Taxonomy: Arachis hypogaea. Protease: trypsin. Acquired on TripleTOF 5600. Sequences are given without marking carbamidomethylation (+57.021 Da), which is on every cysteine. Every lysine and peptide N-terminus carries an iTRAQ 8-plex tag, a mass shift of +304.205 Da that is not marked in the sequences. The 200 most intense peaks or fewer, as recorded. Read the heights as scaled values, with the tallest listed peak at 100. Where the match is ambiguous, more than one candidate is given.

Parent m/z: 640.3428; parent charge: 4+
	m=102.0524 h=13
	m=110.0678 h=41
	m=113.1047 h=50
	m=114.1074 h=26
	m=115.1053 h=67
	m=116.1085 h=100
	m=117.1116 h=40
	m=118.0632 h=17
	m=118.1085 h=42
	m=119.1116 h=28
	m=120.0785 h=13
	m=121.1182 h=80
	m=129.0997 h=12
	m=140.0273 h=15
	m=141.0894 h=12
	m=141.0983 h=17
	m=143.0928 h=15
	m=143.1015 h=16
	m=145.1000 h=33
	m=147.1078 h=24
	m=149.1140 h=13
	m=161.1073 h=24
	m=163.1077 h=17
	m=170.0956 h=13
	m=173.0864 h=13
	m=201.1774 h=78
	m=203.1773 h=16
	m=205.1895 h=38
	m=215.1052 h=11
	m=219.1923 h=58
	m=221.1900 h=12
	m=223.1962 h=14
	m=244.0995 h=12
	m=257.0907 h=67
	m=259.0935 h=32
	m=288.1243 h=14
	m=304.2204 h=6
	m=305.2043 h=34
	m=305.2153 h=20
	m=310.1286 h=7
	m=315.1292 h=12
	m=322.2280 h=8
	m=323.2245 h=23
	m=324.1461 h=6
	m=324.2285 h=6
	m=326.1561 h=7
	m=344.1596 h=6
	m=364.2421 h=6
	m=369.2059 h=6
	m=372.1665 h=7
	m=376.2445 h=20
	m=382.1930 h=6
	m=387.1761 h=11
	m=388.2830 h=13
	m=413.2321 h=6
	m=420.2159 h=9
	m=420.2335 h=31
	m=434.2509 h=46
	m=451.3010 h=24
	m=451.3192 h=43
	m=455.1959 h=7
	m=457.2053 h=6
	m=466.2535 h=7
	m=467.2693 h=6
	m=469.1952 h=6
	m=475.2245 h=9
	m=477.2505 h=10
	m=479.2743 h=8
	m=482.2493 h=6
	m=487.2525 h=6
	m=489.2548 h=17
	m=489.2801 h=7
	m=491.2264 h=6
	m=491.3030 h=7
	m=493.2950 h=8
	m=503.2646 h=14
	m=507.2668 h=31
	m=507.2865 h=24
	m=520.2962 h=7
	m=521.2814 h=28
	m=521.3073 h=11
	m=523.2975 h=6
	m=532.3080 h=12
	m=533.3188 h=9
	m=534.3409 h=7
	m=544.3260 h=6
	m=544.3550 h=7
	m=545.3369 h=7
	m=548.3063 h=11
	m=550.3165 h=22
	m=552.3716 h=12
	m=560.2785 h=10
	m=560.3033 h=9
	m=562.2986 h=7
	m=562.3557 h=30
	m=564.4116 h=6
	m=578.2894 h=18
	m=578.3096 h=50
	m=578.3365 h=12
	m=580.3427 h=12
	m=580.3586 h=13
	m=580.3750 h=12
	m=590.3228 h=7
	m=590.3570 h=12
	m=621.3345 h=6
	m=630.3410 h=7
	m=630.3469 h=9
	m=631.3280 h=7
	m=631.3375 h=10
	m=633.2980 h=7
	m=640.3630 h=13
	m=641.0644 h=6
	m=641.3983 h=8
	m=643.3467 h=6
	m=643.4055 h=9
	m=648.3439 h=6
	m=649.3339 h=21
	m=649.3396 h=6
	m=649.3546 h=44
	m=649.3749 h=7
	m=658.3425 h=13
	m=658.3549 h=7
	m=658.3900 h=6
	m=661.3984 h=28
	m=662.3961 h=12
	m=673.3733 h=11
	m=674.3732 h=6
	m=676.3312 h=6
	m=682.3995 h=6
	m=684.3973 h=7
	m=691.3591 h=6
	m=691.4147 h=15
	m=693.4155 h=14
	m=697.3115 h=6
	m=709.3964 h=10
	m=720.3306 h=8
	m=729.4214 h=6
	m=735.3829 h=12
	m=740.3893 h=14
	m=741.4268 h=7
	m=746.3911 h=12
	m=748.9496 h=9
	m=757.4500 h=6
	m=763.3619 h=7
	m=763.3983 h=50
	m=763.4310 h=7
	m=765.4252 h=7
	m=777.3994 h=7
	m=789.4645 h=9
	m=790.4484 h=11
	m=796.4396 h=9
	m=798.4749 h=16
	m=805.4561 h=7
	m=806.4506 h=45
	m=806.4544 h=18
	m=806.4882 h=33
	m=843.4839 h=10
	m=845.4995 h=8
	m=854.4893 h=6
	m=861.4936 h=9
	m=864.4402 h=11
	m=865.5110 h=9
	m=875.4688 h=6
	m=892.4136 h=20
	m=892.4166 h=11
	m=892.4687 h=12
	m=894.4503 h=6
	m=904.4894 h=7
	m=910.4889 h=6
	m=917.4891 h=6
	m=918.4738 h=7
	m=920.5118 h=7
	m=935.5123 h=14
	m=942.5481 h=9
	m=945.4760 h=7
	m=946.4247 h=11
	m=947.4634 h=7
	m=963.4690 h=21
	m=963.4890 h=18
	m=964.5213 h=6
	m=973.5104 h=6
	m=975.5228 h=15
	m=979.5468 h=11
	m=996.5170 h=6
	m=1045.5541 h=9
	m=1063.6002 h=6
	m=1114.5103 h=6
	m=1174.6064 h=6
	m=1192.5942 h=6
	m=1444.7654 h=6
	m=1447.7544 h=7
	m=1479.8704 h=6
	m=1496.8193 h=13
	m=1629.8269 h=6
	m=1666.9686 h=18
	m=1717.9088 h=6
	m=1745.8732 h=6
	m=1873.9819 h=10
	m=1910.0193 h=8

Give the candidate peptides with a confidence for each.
{"DSAANEAVEKEPEEK": "99%"}

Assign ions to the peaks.
ion	m/z
y1	451.3192
y2	580.3586
y3	709.3964
y4	806.4544
y5	935.5123
y6 2+	684.3973
y7	1496.8193
y9	1666.9686
y11	1910.0193
b1	420.2335
b2	507.2668
b3	578.3096
b4	649.3546
b5	763.3983
b6	892.4166
b7	963.4690
y2-H2O	562.3557
y5-H2O	917.4891
y5-NH3	918.4738
y8-H2O 2+	789.4645
b2-H2O	489.2548
b3-H2O	560.3033
b4-H2O	631.3375
b7-H2O	945.4760
b7-NH3	946.4247
a2	479.2743
a3	550.3165
a6	864.4402
int ANE	315.1292
reporter ion	113.1047
reporter ion	114.1074
reporter ion	115.1053
reporter ion	116.1085
reporter ion	117.1116
reporter ion	118.1085
reporter ion	119.1116
reporter ion	121.1182

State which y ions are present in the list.
y1, y2, y3, y4, y5, y6, y7, y9 and y11.

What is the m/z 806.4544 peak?
What appears at m/z 806.4544 is y4, namely the last 4 residues (PEEK), charge 1+.